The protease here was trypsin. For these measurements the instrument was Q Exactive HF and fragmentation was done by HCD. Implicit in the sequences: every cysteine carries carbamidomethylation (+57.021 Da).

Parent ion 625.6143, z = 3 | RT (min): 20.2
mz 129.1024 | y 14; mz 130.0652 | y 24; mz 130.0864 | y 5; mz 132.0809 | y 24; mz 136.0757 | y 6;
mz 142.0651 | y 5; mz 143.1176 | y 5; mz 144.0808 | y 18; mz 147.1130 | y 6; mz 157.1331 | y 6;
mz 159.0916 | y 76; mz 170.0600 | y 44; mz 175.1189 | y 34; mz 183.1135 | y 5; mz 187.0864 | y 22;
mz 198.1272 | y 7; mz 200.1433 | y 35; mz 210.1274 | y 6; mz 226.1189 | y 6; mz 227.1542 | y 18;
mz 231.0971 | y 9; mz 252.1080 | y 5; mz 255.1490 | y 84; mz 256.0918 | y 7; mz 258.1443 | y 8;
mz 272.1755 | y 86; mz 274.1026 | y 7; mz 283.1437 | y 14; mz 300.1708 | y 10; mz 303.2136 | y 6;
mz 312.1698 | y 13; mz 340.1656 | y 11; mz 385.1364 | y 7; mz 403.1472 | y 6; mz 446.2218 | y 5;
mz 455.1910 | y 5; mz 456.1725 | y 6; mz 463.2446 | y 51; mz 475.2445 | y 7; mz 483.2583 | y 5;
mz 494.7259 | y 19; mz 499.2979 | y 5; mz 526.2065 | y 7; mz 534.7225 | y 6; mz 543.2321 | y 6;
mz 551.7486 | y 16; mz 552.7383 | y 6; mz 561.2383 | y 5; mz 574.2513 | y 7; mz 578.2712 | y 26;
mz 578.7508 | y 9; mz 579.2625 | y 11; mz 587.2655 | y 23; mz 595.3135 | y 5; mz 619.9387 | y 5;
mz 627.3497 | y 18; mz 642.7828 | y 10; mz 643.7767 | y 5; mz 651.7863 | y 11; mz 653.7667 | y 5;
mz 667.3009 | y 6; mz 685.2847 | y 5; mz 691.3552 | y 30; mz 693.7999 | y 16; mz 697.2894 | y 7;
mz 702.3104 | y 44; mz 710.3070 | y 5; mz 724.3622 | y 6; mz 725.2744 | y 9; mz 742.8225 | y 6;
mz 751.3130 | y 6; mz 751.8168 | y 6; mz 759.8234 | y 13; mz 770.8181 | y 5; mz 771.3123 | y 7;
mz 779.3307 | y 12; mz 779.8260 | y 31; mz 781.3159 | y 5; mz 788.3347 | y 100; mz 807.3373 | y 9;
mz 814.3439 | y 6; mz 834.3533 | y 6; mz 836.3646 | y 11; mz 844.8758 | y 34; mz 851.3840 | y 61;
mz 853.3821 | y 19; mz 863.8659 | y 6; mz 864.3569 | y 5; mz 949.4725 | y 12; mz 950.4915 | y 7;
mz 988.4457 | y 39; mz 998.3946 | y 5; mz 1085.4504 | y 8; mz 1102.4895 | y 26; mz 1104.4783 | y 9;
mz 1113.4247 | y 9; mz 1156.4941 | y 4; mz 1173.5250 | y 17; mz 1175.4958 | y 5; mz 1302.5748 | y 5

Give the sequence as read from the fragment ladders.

Precursor m/z = 625.6143, charge = 3+, neutral mass = 1873.821 Da.

From the C-terminus, the y series, with water plus one proton (19.018) as its origin:
y1 175.1189: +156.1011 = R
y2 303.2136: +128.0947 = K
y3 463.2446: +160.0310 = C(+57.02)
y4 578.2712: +115.0266 = D
y5 691.3552: +113.0840 = L/I
y6 851.3840: +160.0288 = C(+57.02)
y7 988.4457: +137.0617 = H
y8 1102.4895: +114.0438 = N
y9 1173.5250: +71.0355 = A
y10 1302.5748: +129.0498 = E
Gap from the last y ion to MH+: 572.25 = a stretch that the mass alone does not identify

b ions in order from the N-terminus, measured from a proton (1.007):
b2 300.1708: +299.1635 = a gap consistent with L/I + W
b? 702.3104: +402.1396 = a stretch that the mass alone does not identify

b 300.1708 plus y 1302.5748 differs from the neutral mass plus two protons by 273.09 = a stretch that the mass alone does not identify

Sequence with mass gaps: [299.1635][273.09]EANHCLDCKR. Mass does not tell L from I, so L stands for either.

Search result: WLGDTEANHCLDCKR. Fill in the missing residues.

WL weighs 299.163, for the gap of 299.1635.
GDT weighs 273.096, for the gap of 273.09.
The whole peptide comes to 1873.820 Da, against 1873.821 measured.

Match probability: 99%
Fragment assignments: 175.1189 y1, 303.2136 y2, 463.2446 y3, 578.2712 y4, 691.3552 y5, 851.3840 y6, 988.4457 y7, 494.7259 y7^2, 1102.4895 y8, 551.7486 y8^2, 1173.5250 y9, 587.2655 y9^2, 1302.5748 y10, 651.7863 y10^2, 759.8234 y12^2, 788.3347 y13^2, 844.8758 y14^2, 300.1708 b2, 702.3104 b6, 446.2218 y3-17, 834.3533 y6-17, 543.2321 y8-17^2, 1156.4941 y9-17, 578.7508 y9-17^2, 642.7828 y10-18^2, 693.7999 y11-17^2, 751.3130 y12-17^2, 779.3307 y13-18^2, 779.8260 y13-17^2, 836.3646 y14-17^2, 272.1755 a2, 619.9387 p-17^3, 231.0971 internal-TE, 252.1080 internal-NH, 256.0918 internal-GDT-18, 274.1026 internal-GDT, 403.1472 internal-GDTE, 526.2065 internal-HCLD, 159.0916 Imm-W, 751.8168 y12-17^2 iso1